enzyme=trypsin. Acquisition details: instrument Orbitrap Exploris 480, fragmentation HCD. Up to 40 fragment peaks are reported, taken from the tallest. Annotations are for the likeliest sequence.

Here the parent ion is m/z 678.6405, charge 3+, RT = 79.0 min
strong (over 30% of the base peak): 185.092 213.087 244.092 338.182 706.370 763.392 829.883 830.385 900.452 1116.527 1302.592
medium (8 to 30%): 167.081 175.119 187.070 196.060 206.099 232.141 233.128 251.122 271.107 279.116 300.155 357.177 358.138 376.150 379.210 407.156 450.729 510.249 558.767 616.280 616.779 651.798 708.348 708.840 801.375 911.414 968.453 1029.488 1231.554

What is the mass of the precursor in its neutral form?
2032.900 Da, the result of (m/z minus 1.00728) times 3.

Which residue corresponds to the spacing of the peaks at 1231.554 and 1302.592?
A difference of 71.038 is observed; it matches alanine (A), residue mass 71.037.

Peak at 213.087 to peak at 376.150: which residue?
The observed gap, 163.063, agrees with the residue mass of tyrosine (Y), 163.063.

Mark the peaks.
y1 +R 175.119, y2 +G 232.141, y3 +F 379.210, y4 +M 510.249, y6 +PV 706.370, y7 +G 763.392, y8 +H 900.452, y8^2 450.729, y9 +E 1029.488, y10 +S 1116.527, y10^2 558.767, y11 +D 1231.554, y11^2 616.280, y12 +A 1302.592, y12^2 651.798, y13^2 +I 708.348, y15^2 +GE 801.375, y16^2 +G 829.883, y17^2 +Y 911.414, b2 +DP 213.087, b3 +Y 376.150, b3-H2O 358.138, a2 185.092, internal GE 187.070, internal GGE 244.092, internal MF-CO 251.122, internal MF 279.116, internal GEI 300.155, internal GGEI 357.177, internal YGGE 407.156, y11^2 13C 616.779, y16^2 13C 830.385

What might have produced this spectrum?
DPYGGEIADSEHGPVMFGR
ID confidence: secure, 99%
Other candidates: n/a